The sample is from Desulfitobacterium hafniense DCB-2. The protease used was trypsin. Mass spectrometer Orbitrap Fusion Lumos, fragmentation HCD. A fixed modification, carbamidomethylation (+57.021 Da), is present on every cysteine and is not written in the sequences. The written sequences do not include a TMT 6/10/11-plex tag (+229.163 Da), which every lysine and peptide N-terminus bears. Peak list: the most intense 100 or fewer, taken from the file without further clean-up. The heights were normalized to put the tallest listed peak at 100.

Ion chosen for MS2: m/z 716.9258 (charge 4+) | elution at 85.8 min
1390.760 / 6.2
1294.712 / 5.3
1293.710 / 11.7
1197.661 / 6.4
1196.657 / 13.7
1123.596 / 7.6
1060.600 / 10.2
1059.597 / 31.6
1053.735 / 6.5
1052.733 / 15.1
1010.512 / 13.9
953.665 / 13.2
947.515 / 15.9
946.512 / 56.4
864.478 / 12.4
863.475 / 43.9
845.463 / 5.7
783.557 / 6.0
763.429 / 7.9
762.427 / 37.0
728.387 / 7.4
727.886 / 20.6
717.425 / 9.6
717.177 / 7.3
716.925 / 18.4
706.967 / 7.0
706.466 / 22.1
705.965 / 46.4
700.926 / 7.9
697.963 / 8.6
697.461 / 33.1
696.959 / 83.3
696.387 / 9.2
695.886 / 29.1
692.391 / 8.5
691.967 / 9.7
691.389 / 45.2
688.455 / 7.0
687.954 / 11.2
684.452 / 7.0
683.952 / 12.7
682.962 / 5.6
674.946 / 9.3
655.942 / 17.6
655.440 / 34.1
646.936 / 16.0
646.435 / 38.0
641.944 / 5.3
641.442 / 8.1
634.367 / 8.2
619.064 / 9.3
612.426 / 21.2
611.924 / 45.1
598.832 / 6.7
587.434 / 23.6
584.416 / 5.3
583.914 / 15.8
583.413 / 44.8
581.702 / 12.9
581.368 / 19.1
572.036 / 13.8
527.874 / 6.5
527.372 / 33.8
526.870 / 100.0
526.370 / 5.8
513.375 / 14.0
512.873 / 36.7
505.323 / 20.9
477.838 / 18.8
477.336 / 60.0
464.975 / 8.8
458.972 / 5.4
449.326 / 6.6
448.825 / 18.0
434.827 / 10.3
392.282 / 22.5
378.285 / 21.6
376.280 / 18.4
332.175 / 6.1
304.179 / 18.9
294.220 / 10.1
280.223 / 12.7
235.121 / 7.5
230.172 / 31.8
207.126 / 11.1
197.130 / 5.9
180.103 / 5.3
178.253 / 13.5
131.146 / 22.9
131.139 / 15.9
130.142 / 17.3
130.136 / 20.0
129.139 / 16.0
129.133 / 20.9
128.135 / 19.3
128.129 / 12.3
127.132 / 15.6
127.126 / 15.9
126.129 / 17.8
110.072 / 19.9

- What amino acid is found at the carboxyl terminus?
  Lysine, i.e. K.

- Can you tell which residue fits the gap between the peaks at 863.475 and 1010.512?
  The spacing of 147.037 matches methionine (M) with oxidation, whose residue mass is 147.035.

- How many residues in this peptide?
  Length: 21 residues.

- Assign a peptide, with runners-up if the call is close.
  KPVLGVIGSTPPHLM(ox)TAGEEK - 99%

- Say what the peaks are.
  526.870 [b6(2+)], 696.959 [b10-H2O(2+)], 477.336 [b5(2+)], 946.512 [y7-CH4SO], 705.965 [b10(2+)], 691.389 [y4], 611.924 [b8(2+)], 583.413 [b7(2+)], 863.475 [y6], 646.435 [b9-H2O(2+)], 762.427 [y5], 655.440 [b9(2+)], 527.372 [b6(2+) iso1], 697.461 [b10-H2O(2+) iso1], 230.172 [whole tag], 1059.597 [y8-CH4SO], 695.886 [y11-CH4SO(2+)], 587.434 [b1], 131.146 [reporter], 392.282 [b3(2+)], 706.466 [b10(2+) iso1], 612.426 [b8(2+) iso1], 129.133 [reporter], 505.323 [y2], 727.886 [y11(2+)], 130.136 [reporter], 110.072 [immonium H], 128.135 [reporter], 581.368 [b13(3+)], 477.838 [b5(2+) iso1], 376.280 [y1], 716.925 [precursor(4+)], 448.825 [b4(2+)], 126.129 [reporter], 655.942 [b9(2+) iso1], 130.142 [reporter], 129.139 [reporter], 646.936 [b9-H2O(2+) iso1], 131.139 [reporter], 127.126 [reporter], 947.515 [y7-CH4SO iso1], 583.914 [b7(2+) iso1], 127.132 [reporter], 1052.733 [b6], 1010.512 [y7], 1196.657 [y9-CH4SO], 953.665 [b5], 581.702 [b13(3+) iso1], 864.478 [y6 iso1], 128.129 [reporter], 1293.710 [y10-CH4SO], 207.126 [internal PH-CO], 1060.600 [y8-CH4SO iso1], 294.220 [b1(2+)], 717.425 [precursor(4+) iso2], 619.064 [b14(3+)], 696.387 [y11-CH4SO(2+) iso1], 697.963 [b10-H2O(2+) iso2], 692.391 [y4 iso1], 634.367 [y3], 763.429 [y5 iso1], 700.926 [precursor-CH4SO(4+)], 1123.596 [y8], 235.121 [internal PH], 728.387 [y11(2+) iso1], 717.177 [precursor(4+) iso1], 706.967 [b10(2+) iso2], 449.326 [b4(2+) iso1], 1053.735 [b6 iso1], 527.874 [b6(2+) iso2], 1197.661 [y9-CH4SO iso1], 1390.760 [y11-CH4SO], 332.175 [internal PPH], 783.557 [b3], 197.130 [internal PV], 845.463 [y6-H2O], 584.416 [b7(2+) iso2], 1294.712 [y10-CH4SO iso1]